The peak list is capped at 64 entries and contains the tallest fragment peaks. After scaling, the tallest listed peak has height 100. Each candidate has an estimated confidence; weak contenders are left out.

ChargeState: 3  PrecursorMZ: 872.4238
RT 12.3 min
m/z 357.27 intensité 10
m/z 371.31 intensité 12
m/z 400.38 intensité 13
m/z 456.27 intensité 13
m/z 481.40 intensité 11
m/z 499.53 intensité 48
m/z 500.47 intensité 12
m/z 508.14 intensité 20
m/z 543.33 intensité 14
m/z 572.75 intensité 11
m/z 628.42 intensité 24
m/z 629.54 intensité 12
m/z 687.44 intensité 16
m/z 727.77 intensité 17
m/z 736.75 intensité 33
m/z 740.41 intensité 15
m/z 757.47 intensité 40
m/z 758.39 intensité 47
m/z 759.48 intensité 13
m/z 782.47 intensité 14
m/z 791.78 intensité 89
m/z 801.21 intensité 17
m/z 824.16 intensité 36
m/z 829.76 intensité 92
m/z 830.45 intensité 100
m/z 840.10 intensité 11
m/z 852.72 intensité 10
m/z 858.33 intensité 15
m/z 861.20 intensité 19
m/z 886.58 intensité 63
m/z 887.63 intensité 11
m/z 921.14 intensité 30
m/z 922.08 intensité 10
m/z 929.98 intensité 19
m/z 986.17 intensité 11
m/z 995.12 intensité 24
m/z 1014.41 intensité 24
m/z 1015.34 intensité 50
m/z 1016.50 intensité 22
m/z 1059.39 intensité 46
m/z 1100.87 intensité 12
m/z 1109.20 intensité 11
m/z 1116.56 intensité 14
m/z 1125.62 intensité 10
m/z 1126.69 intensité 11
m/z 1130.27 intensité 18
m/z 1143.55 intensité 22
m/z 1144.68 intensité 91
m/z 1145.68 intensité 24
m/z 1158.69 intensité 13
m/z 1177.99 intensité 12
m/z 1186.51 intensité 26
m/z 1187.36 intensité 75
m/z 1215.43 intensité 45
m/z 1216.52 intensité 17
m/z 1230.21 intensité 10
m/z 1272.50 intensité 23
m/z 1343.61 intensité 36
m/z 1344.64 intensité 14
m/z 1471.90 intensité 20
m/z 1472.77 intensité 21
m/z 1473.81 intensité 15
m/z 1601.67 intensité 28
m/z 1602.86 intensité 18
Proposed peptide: RAEVSSGAQEEAQEEKEEEVRPK [almost certain]
Mods: none
Theoretical neutral mass: 2614.2471 Da
Precursor mass error: +1.0 ppm
Protein match: Cell division protein FtsZ (ftsZ, A0A136WE68)
Position in protein: 326-348
Species: Anaerotignum neopropionicum
Stretches of unproven order: A2-E3, S6-G7, Q9-E10, K16-E17
Fragment assignments:
* 400.38 = y(3)
* 499.53 = y(4)
* 628.42 = y(5)
* 757.47 = y(6)
* 1014.41 = y(8)
* 1143.55 = y(9)
* 1272.50 = y(10)
* 1471.90 = y(12)
* 1130.27 = y(20)++
* 1230.21 = y(22)++
* 357.27 = b(3)
* 456.27 = b(4)
* 543.33 = b(5)
* 687.44 = b(7)
* 758.39 = b(8)
* 1015.34 = b(10)
* 1144.68 = b(11)
* 572.75 = b(11)++
* 1215.43 = b(12)
* 1343.61 = b(13)
* 1472.77 = b(14)
* 1601.67 = b(15)
* 1059.39 = b(19)++
* 1186.51 = b(21)++
* 824.16 = b(22)+++
* 481.40 = y(4)-H2O
* 1125.62 = y(9)-H2O
* 508.14 = b(10)++ or y(8)++
* 736.75 = b(14)++ or y(12)++
* 740.41 = b(8)-H2O or y(6)-NH3
* 791.78 = b(21)+++ or y(13)-H2O++
* 801.21 = y(13)++ or b(15)++
* 886.58 = y(7) or b(9)
* 500.47 = y(4) iso1
* 629.54 = y(5) iso1
* 759.48 = b(8) iso1
* 1016.50 = b(10) iso1
* 1145.68 = b(11) iso1
* 1216.52 = b(12) iso1
* 1344.64 = b(13) iso1
* 1473.81 = b(14) iso1
* 1602.86 = b(15) iso1

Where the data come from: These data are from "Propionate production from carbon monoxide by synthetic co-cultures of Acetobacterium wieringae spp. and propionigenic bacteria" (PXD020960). The study covers Acetobacterium wieringae and Anaerotignum neopropionicum DSM 3847. Recorded for this sample: strain: Acetobacterium wieringae strain JM + Anaerotignum neopropionicum DSM 3847; material: cell pellet; treatment: carbon monoxide with 20 mM acetate; medium: basal medium with 1 mM formate, 0.1 g/L yeast extract, 20 mM acetate, CO/N2/CO2 (50:30:20) headspace; time: day 4; extract: SDS lysate, in-gel trypsin digest; fraction: gel slice 2. Digestion: trypsin. Spectra were acquired by CID fragmentation; the instrument was LTQ Orbitrap. Fragment m/z values are accurate only to about 0.5.